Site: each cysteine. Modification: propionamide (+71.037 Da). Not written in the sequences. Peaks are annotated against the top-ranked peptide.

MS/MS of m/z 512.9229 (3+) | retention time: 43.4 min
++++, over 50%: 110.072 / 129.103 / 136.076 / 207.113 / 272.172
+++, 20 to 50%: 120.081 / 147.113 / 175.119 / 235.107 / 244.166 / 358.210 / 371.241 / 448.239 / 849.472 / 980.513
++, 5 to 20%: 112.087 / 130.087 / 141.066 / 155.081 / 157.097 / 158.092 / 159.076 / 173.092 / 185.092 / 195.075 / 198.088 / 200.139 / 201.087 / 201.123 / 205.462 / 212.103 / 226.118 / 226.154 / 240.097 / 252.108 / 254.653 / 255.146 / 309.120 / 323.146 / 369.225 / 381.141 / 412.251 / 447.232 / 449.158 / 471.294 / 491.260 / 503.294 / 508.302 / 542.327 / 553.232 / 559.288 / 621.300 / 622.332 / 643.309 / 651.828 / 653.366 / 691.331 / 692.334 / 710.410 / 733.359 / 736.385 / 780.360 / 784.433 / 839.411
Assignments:
y1: 175.119
y2: 272.172
y3: 371.241
y4: 508.302
y4++: 254.653
y6: 736.385
y7: 849.472
y8: 980.513
y9++: 559.288
y11++: 651.828
y12++: 733.359
b2: 235.107
y1-NH3: 158.092
y2-NH3: 255.146
y11-NH3++: 643.309
a2: 207.113
NH internal: 252.108
ANH internal: 323.146
imm. H: 110.072
imm. R-NH3: 112.087
imm. Y: 136.076
Potential peptides: {"AYANHMINNHVPR": 0.99}
Modified residues: none; Chemical formula: C66H101N23O18S; Calculated monoisotopic mass: 1535.7416 Da; Precursor mass error: +3.4 ppm; Matched intensity: 50%; Cleavages seen: 10 of 12; Protein match: Pogo transposable element with ZNF domain (POGZ, Q7Z3K3); Protein positions: 785-797; Species: Homo sapiens

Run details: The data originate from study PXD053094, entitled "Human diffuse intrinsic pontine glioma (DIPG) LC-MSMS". Organism: Homo sapiens. Sample details: material: anti-Flag immunoprecipitate from whole-cell lysate; extract: Flag affinity pull-down, SDS-PAGE gel bands. The proteins were cleaved with trypsin. Acquired on Q Exactive HF with HCD.